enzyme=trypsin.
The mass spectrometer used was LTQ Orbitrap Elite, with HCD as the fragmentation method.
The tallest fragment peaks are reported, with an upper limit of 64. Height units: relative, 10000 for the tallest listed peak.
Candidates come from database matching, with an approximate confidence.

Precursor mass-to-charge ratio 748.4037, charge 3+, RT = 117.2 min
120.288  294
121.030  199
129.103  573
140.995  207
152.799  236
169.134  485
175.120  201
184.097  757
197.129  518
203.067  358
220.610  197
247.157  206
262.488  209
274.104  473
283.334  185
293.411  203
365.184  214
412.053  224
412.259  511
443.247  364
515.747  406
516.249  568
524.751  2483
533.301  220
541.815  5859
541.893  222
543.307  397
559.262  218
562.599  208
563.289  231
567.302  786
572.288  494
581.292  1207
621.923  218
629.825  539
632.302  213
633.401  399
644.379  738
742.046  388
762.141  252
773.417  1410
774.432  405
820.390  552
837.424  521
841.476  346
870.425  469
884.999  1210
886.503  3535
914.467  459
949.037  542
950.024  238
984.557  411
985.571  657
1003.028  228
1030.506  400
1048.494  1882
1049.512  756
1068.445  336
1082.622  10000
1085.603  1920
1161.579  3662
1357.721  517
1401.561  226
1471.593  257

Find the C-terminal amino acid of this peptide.
R (arginine).

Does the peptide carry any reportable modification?
Yes. Mods: succinylation on K8.

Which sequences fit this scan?
YKDPQSTK[Succinyl]IPVLEQELVR
Posterior probability: 0.99
Not ruled out: -

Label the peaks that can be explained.
| m/z | ion |
|---|---|
| 169.134 | internal-PV-CO |
| 175.120 | y1 |
| 197.129 | internal-PV |
| 443.247 | internal-TK[Succinyl]I |
| 515.747 | b8-H2O(2+) |
| 524.751 | b8(2+) |
| 533.301 | y9-NH3(2+) |
| 541.815 | y9(2+) |
| 572.288 | b9-H2O(2+) |
| 581.292 | b9(2+) |
| 629.825 | b10(2+) |
| 632.302 | b5 |
| 644.379 | y5 |
| 773.417 | y6 |
| 820.390 | b7 |
| 886.503 | y7 |
| 985.571 | y8 |
| 1048.494 | b8 |
| 1082.622 | y9 |
| 1161.579 | b9 |
| 1357.721 | b11 |

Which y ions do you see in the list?
y1, y5, y6, y7, y8 and y9.

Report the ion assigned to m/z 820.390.
That's b7 at m/z 820.390, in other words the first 7 residues (YKDPQST), charge 1+.